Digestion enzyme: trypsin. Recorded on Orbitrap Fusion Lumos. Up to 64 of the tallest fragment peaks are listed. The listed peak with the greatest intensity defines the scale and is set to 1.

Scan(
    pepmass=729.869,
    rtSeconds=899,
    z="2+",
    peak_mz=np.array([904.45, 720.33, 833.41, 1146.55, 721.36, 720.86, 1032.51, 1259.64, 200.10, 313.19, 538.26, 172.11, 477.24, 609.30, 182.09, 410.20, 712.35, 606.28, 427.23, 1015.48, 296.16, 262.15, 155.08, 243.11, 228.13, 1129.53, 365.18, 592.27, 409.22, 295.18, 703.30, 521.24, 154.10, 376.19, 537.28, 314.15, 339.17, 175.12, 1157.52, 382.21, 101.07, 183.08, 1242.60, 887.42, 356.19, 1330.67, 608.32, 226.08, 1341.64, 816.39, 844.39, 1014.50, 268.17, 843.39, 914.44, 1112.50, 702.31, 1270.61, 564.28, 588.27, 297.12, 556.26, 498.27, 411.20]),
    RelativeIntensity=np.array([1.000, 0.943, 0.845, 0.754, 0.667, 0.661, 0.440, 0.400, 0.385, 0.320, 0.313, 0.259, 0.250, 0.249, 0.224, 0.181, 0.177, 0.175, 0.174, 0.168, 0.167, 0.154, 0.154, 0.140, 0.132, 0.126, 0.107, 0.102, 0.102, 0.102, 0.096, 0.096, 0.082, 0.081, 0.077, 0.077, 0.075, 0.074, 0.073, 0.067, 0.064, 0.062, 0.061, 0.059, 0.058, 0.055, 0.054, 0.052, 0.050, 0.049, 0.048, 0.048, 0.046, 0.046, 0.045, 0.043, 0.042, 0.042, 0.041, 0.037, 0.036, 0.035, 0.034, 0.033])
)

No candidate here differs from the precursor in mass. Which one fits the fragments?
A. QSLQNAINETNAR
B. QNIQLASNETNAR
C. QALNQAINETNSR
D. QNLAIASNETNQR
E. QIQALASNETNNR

The answer is C. In terms of matched b and y ions, the counts are 3 for A, 4 for B, 15 for C, 6 for D and 3 for E.

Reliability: 99%
Peaks accounted for: a_1 = 101.07; a_2 = 172.11; y_1 = 175.12; b_2-H2O = 182.09; b_2-NH3 = 183.08; b_2 = 200.10; int. LN = 228.13; int. NQ = 243.11; y_2 = 262.15; b_3-H2O = 295.18; b_3-NH3 = 296.16; b_3 = 313.19; int. NQA = 314.15; int. LNQ = 356.19; y_3 = 376.19; b_4-H2O = 409.22; b_4-NH3 = 410.20; b_4 = 427.23; y_4 = 477.24; b_5-H2O = 537.28; b_5-NH3 = 538.26; y_5-H2O = 588.27; y_5 = 606.28; b_6-H2O = 608.32; b_6-NH3 = 609.30; y_6-H2O = 702.31; y_6-NH3 = 703.30; y_6 = 720.33; prec-H2O++ = 720.86; prec-NH3++ = 721.36; y_7-NH3 = 816.39; y_7 = 833.41; y_8-NH3 = 887.42; y_8 = 904.45; y_9-H2O = 1014.50; y_9-NH3 = 1015.48; y_9 = 1032.51; y_10-NH3 = 1129.53; y_10 = 1146.55; y_11-NH3 = 1242.60; y_11 = 1259.64; y_12 = 1330.67